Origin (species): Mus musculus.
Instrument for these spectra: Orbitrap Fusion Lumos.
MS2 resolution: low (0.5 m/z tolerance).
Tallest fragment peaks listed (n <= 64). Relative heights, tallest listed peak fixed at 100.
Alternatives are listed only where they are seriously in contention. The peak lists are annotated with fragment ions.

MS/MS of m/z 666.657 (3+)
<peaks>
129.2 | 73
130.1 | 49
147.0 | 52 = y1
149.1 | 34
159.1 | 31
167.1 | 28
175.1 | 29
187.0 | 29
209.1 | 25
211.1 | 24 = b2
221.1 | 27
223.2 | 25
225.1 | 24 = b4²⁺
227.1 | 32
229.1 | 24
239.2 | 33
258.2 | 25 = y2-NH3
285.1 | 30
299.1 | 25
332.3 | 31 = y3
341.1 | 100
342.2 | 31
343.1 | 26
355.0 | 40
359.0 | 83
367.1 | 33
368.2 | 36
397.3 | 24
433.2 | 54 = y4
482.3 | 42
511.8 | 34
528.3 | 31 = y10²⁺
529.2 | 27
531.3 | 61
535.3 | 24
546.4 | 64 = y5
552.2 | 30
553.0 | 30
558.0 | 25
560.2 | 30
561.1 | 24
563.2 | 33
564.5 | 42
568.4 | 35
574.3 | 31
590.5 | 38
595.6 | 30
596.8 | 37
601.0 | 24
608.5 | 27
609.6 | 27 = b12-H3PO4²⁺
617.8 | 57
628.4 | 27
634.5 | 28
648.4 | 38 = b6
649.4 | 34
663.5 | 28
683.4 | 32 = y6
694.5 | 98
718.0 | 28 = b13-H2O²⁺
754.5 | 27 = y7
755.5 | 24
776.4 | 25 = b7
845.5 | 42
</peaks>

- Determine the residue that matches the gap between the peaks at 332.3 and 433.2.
  A difference of 100.9 is observed; it matches threonine (T), residue mass 101.0.

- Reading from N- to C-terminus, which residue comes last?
  Lysine, i.e. K.

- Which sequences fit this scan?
  LPTHQAQS[+79.9663]PGFAHITGQK (prob. 0.99)

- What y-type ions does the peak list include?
  y1, y3, y4, y5, y6, y7 and y10.

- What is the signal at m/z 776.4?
  At m/z 776.4: b7, corresponding to the first 7 residues (LPTHQAQ), charge 1+.